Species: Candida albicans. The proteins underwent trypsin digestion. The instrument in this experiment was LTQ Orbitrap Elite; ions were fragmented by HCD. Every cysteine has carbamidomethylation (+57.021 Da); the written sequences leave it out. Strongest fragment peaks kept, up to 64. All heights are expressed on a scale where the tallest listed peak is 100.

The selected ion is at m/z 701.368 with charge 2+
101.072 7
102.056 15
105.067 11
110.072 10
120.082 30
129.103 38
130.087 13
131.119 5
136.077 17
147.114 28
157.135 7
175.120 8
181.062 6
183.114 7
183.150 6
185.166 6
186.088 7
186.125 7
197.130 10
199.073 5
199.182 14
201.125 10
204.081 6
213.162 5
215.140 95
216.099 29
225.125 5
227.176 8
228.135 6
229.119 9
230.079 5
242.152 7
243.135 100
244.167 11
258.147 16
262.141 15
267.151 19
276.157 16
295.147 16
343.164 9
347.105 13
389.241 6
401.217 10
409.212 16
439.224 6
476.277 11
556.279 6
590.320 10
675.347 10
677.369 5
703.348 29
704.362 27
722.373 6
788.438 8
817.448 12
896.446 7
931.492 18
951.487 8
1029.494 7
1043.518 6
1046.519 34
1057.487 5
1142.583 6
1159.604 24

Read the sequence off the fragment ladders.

Precursor m/z 701.368, charge 2+, neutral mass 1400.721 Da.

y series, C-terminal residue first, counted from water plus a proton (19.018):
y1 147.114: +128.096 = K
y2 276.157: +129.043 = E
y3 389.241: +113.084 = L/I
y4 476.277: +87.036 = S
y5 590.320: +114.043 = N
y6 704.362: +114.042 = N
y7 817.448: +113.086 = L/I
y8 931.492: +114.044 = N
y9 1046.519: +115.027 = D
y10 1159.604: +113.085 = L/I
Remaining mass between the last y ion and MH+: 242.12 = a mass that would fit E + L/I, or K + N

Reading, N- to C-terminus: [242.12]LDNLNNSLEK (unresolved stretches are given as masses). L = Leu or Ile.

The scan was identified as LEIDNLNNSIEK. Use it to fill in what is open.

Gap 242.12 -> LE (242.127)
Whole peptide: calculated 1400.715 Da, measured 1400.721.

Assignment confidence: near certain
What each peak is: y1 +K 147.114 | y2 +E 276.157 | y3 +I 389.241 | y4 +S 476.277 | y5 +N 590.320 | y6 +N 704.362 | y7 +L 817.448 | y8 +N 931.492 | y9 +D 1046.519 | y10 +I 1159.604 | b2 +LE 243.135 | y1-H2O 129.103 | y1-NH3 130.087 | y2-H2O 258.147 | y9-NH3 1029.494 | y10-NH3 1142.583 | b2-H2O 225.125 | a2 215.140 | SI-H2O internal 183.114 | SI internal 201.125 | NL internal 228.135 | ID internal 229.119 | DN internal 230.079 | IDN internal 343.164 | imm. E 102.056